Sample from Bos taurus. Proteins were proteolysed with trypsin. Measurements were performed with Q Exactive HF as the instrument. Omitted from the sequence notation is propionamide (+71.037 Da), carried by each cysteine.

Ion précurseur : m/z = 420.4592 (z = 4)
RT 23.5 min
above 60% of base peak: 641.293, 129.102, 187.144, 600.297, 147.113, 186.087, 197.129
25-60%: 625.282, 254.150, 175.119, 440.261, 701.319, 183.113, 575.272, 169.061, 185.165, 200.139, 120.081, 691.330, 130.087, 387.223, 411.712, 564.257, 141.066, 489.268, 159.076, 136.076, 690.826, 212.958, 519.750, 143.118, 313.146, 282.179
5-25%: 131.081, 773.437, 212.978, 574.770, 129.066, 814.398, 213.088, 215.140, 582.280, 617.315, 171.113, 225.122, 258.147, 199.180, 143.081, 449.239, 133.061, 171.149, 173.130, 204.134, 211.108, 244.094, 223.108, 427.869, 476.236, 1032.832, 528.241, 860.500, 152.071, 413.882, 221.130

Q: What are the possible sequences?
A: ANIVDQSHLHDSSQK - 99%

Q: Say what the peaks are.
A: {"y1-H2O": 129.102, "y1-NH3": 130.087, "y1": 147.113, "b2-NH3": 169.061, "b2": 186.087, "y4^2+": 225.122, "y2-NH3": 258.147, "y11^3+": 427.869, "y4": 449.239, "y8^2+": 476.236, "y9^2+": 519.750, "y5": 564.257, "y10-H2O^2+": 574.770, "y10-NH3^2+": 575.272, "y11^2+": 641.293, "y12^2+": 690.826, "y12^2+ M+1": 691.330, "y6": 701.319, "y7": 814.398}

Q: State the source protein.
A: Phosphoinositide 3-kinase regulatory subunit 4 (PIK3R4, A6QLW1), residues 802 to 816.

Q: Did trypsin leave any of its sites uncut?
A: None were missed.

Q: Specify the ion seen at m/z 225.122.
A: m/z 225.122 corresponds to y4^2+, i.e. the last 4 residues (SSQK), charge 2+.